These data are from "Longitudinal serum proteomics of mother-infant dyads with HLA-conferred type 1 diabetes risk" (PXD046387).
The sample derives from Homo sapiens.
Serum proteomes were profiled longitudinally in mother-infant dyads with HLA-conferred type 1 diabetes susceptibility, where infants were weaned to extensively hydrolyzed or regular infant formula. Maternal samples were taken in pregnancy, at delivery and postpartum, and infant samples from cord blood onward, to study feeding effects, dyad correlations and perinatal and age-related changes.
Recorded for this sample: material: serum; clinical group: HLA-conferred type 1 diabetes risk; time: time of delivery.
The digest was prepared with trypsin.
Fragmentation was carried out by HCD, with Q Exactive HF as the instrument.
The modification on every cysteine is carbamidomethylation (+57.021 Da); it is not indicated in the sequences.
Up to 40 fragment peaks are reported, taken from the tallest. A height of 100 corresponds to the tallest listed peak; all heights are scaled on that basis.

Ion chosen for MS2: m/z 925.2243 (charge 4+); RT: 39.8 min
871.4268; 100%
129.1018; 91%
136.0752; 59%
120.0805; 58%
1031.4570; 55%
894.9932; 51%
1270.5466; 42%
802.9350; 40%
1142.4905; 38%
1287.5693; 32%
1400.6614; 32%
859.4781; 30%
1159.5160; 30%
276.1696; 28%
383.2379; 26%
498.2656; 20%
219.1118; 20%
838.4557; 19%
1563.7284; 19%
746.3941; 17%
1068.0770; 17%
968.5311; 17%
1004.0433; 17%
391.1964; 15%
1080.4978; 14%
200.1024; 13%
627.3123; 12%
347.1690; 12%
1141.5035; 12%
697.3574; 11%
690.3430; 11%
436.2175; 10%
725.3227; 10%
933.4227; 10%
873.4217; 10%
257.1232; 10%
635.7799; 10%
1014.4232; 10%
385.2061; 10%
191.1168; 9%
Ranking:
  FKDLGEENFKALVLIAFAQYLQQCPFEDHVK	99%
Modified residues: only the fixed ones
Calculated mass: 3696.8650 Da
Cleavages seen: 20 of 30
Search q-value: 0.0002
Protein match: Albumin (ALB, P02768)
Residues: 35-65
Species: Homo sapiens
Order taken from the database: F1-K2, L4-E6, E7-N8, K10-V13, P25-F26, H29-K31
Peak annotations: [(120.08, "imm(F)"), (129.10, "y1-H2O"), (136.08, "imm(Y)"), (191.12, "internal-AF-CO"), (200.10, "internal-AQ"), (219.11, "internal-AF"), (257.12, "internal-QQ"), (276.17, "b2"), (347.17, "internal-FAQ"), (383.24, "y3"), (391.20, "b3"), (436.22, "y7²⁺"), (498.27, "y4"), (627.31, "y5"), (635.78, "y10-NH3²⁺"), (690.34, "b6"), (725.32, "internal-PFEDHV"), (746.39, "b13²⁺"), (802.94, "b14²⁺"), (859.48, "b15²⁺"), (871.43, "y7"), (894.99, "b16²⁺"), (933.42, "b8"), (968.53, "b17²⁺"), (1004.04, "b18²⁺"), (1014.42, "y8-NH3"), (1031.46, "y8"), (1068.08, "b19²⁺"), (1080.50, "b9"), (1141.50, "y9-H2O"), (1142.49, "y9-NH3"), (1159.52, "y9"), (1270.55, "y10-NH3"), (1287.57, "y10"), (1400.66, "y11"), (1563.73, "y12")]